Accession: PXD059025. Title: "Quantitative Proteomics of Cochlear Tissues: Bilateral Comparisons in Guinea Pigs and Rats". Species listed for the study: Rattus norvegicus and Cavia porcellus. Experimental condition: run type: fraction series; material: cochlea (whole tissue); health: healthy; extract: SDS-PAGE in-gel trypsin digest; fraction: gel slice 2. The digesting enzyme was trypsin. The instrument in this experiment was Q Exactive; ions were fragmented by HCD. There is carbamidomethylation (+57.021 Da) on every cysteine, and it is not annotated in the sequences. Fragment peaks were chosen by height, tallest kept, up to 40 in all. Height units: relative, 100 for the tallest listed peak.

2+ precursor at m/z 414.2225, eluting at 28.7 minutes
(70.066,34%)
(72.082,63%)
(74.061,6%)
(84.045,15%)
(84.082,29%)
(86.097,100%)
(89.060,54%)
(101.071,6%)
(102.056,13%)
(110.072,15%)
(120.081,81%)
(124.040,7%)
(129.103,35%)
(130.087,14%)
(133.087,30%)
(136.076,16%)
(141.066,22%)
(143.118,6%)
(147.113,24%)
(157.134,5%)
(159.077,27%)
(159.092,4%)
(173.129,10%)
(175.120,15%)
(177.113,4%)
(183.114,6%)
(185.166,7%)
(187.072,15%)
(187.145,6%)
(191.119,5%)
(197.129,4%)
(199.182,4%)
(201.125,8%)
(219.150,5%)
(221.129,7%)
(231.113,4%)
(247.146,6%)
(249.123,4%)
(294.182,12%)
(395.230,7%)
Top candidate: GEVFTFK
Certainty: good
PTMs: none
Formula: C40H58N8O11
Calculated monoisotopic mass: 826.4225 Da
Precursor error: +9.6 ppm
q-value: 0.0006
Measured neutral mass: 826.430 Da
Order not shown by the fragments: G1-E2, V3-F4
Ions assigned: immonium V at 72.08 | immonium T at 74.06 | immonium E-H2O at 84.05 | immonium K-NH3 at 84.08 | immonium E at 102.06 | immonium F at 120.08 | y(1)-H2O at 129.10 | y(1)-NH3 at 130.09 | y(1) at 147.11 | a(2) at 159.08 | b(2) at 187.07 | y(2) at 294.18 | y(3) at 395.23